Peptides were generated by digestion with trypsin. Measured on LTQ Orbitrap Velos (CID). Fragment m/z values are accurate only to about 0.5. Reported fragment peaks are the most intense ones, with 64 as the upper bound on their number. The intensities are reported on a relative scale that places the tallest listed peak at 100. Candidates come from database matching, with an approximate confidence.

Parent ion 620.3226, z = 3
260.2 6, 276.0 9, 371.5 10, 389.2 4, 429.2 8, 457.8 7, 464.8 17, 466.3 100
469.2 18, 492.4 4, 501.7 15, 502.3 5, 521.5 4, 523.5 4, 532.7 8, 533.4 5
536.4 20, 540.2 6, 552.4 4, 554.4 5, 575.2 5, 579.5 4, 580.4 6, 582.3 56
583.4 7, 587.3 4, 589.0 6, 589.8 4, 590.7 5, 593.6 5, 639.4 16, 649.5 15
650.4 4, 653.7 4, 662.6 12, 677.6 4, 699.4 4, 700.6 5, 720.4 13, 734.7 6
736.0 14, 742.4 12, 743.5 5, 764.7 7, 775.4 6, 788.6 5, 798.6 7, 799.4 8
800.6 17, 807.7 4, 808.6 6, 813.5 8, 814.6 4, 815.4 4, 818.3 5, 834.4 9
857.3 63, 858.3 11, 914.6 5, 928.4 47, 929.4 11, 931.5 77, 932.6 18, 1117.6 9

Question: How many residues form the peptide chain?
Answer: Peptide length = 16 residues.

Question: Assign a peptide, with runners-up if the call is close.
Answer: HIFAIC[+57.0215]DAPNAIFELK
Match probability: 99%

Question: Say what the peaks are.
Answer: y2 = 260.2; b6(2+) = 371.5; y3 = 389.2; b7(2+) = 429.2; b8(2+) = 464.8; y8(2+) = 466.3; b4 = 469.2; y9(2+) = 501.7; y4 = 536.4; b5 = 582.3; b5 iso1 = 583.4; y11(2+) = 639.4; y5 = 649.5; y5 iso1 = 650.4; b12(2+) = 662.6; y6 = 720.4; b13(2+) = 736.0; b6 = 742.4; b6 iso1 = 743.5; b14(2+) = 800.6; y7 = 834.4; b7 or b15(2+) = 857.3; b8 = 928.4; b8 iso1 = 929.4; y8 = 931.5; y8 iso1 = 932.6; y10 = 1117.6

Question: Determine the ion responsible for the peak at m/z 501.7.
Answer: m/z 501.7 is due to y9(2+), that is, the last 9 residues (APNAIFELK), charge 2+.

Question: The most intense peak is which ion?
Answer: m/z 466.3 is y8(2+): the last 8 residues (PNAIFELK), charge 2+.